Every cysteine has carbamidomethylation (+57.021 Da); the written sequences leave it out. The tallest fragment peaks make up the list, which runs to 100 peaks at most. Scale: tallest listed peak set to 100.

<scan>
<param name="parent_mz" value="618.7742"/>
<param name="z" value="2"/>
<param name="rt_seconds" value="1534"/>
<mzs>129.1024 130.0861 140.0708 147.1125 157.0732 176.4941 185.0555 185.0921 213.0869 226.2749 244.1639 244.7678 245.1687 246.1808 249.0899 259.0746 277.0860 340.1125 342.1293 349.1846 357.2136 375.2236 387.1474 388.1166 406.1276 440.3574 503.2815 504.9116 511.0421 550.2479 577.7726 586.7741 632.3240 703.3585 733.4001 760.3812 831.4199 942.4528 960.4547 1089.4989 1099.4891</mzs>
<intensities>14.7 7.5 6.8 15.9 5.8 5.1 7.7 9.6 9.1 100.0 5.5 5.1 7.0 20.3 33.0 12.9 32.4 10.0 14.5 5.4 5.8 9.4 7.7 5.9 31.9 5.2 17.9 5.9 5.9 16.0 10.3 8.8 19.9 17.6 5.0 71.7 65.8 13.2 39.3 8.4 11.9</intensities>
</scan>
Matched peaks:
mz,ion
129.1024,y1-H2O
130.0861,y1-NH3
147.1125,y1
213.0869,b2-CH4SO
246.1808,y2
249.0899,a2
259.0746,b2-H2O
277.0860,b2
342.1293,b3-CH4SO
357.2136,y3-H2O
375.2236,y3
387.1474,EEAG internal
388.1166,b3-H2O
406.1276,b3
503.2815,y5
586.7741,precursor-CH4SO++
632.3240,y6
703.3585,y7
760.3812,y8
831.4199,y9
942.4528,y10-H2O
960.4547,y10
1089.4989,y11
Putative peptide: M[Oxidation]EEAGAEGAEVK
Conf.: 99%
Not ruled out: none
PTMs: oxidation on M1
Elemental formula: C49H81N13O22S
Calculated mass: 1235.5340 Da
Share of listed intensity explained: 68%
Backbone bonds with an ion: 10 of 11
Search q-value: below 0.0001
Protein: Suppressor of forked domain-containing protein (CHLRE_16g670300v5, A0A2K3CUA0)
Measured neutral mass: 1235.534 Da
Residues the ladder does not order: G8-A9

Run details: The study covers Synechocystis sp. PCC 6803 and Chlamydomonas reinhardtii. Recorded for this sample: extract: co-immunoprecipitation eluate, in-gel trypsin digest. The proteins underwent trypsin digestion. Peptides were fragmented with HCD.